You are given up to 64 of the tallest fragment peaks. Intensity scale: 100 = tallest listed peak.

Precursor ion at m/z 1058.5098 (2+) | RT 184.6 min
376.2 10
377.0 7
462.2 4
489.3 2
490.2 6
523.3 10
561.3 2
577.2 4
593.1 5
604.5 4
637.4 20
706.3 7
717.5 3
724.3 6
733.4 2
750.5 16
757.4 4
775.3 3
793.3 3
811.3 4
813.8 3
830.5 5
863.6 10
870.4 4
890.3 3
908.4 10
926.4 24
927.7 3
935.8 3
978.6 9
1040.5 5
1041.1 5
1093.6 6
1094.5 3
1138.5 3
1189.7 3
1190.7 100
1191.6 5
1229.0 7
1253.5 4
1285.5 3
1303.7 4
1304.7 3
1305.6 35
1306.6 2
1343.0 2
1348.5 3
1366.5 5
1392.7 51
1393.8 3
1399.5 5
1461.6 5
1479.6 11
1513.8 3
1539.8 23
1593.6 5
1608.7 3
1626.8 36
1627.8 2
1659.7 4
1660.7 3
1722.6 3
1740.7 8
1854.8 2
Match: TC(cam)DISFSDPDDLLNFK(tmt)
Confidence in the match: 99%
Modifications: carbamidomethylation on C2 and a TMT 6/10/11-plex tag on K16
Chemical formula: C90[13C]4H143N20[15N]O32S
Calculated mass: 2115.0033 Da
Cleavages seen: 14 of 15
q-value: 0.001
Protein match: NEDD8-conjugating enzyme Ubc12 (UBE2M, P61081)
Position in protein: 46-61
Taxon: Homo sapiens
Residues the ladder does not order: T1-C2
Explained peaks: 1190.7 -> y8, 1392.7 -> y10, 1626.8 -> y12, 1305.6 -> y9, 926.4 -> b8, 1539.8 -> y11, 637.4 -> y3, 750.5 -> y4, 1479.6 -> b13, 376.2 -> y1, 523.3 -> y2, 863.6 -> y5, 908.4 -> b8-H2O, 978.6 -> y6, 1740.7 -> b15, 377.0 -> b3, 706.3 -> b6-H2O, 490.2 -> b4, 1093.6 -> y7, 724.3 -> b6, 1366.5 -> b12, 1191.6 -> y8+i, 1461.6 -> b13-H2O, 1593.6 -> b14, 1253.5 -> b11, 870.4 -> y13(2+), 811.3 -> b7, 577.2 -> b5, 462.2 -> a4, 1348.5 -> b12-H2O, 793.3 -> b7-H2O, 1393.8 -> y10+i, 1138.5 -> b10, 1608.7 -> y12-H2O, 1094.5 -> y7+i, 733.4 -> y4-NH3, 1306.6 -> y9+i, 1854.8 -> y14, 1627.8 -> y12+i

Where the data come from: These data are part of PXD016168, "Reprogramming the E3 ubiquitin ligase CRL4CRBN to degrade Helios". Derived from Homo sapiens. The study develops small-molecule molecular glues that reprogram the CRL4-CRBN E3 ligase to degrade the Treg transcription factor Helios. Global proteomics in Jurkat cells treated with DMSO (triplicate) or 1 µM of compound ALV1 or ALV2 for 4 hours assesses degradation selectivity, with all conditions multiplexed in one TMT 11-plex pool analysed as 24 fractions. Sample details: run type: fraction series; strain: Jurkat; material: cells; health: T-cell acute lymphoblastic leukemia cell line; time: 4 hours; tmt channels: vehicle (DMSO) x3, ALV1 1 µM, ALV2 1 µM; fraction: 5. The peptides come from proteins digested with trypsin. The spectra come from Orbitrap Fusion Lumos, and fragmentation was by CID. Fragments were measured at unit resolution, so match them within 0.5 m/z.